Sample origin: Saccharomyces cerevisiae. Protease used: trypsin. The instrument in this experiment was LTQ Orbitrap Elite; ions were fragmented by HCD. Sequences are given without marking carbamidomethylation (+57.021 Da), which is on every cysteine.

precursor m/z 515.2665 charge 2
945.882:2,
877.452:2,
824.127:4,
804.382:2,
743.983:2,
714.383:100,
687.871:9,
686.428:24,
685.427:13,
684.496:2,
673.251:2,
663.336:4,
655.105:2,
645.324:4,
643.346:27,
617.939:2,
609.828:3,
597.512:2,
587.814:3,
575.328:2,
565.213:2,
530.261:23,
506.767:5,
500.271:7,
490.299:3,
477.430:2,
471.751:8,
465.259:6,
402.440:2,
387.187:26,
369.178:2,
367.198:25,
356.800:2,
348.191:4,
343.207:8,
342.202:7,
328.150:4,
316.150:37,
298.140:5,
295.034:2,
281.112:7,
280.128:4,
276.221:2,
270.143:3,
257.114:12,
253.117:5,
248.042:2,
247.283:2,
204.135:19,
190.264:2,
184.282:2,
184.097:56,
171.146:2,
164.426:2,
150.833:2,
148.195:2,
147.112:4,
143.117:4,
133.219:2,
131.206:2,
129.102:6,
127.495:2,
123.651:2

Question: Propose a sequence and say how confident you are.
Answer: {"SK(+100.02)ALYYGK": "probable, 90%"}

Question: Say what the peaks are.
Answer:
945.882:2 ?,
877.452:2 ?,
824.127:4 ?,
804.382:2 ?,
743.983:2 ?,
714.383:100 y6,
687.871:9 ?,
686.428:24 ?,
685.427:13 ?,
684.496:2 ?,
673.251:2 ?,
663.336:4 b5,
655.105:2 ?,
645.324:4 b5-H2O,
643.346:27 y5,
617.939:2 ?,
609.828:3 ?,
597.512:2 ?,
587.814:3 ?,
575.328:2 ?,
565.213:2 ?,
530.261:23 y4,
506.767:5 ?,
500.271:7 b4,
490.299:3 ?,
477.430:2 ?,
471.751:8 y7++,
465.259:6 ?,
402.440:2 ?,
387.187:26 b3,
369.178:2 b3-H2O,
367.198:25 y3,
356.800:2 ?,
348.191:4 internal ALY,
343.207:8 ?,
342.202:7 ?,
328.150:4 ?,
316.150:37 b2,
298.140:5 b2-H2O,
295.034:2 ?,
281.112:7 ?,
280.128:4 ?,
276.221:2 ?,
270.143:3 ?,
257.114:12 ?,
253.117:5 ?,
248.042:2 ?,
247.283:2 ?,
204.135:19 y2,
190.264:2 ?,
184.282:2 ?,
184.097:56 ?,
171.146:2 ?,
164.426:2 ?,
150.833:2 ?,
148.195:2 ?,
147.112:4 y1,
143.117:4 ?,
133.219:2 ?,
131.206:2 ?,
129.102:6 y1-H2O,
127.495:2 ?,
123.651:2 ?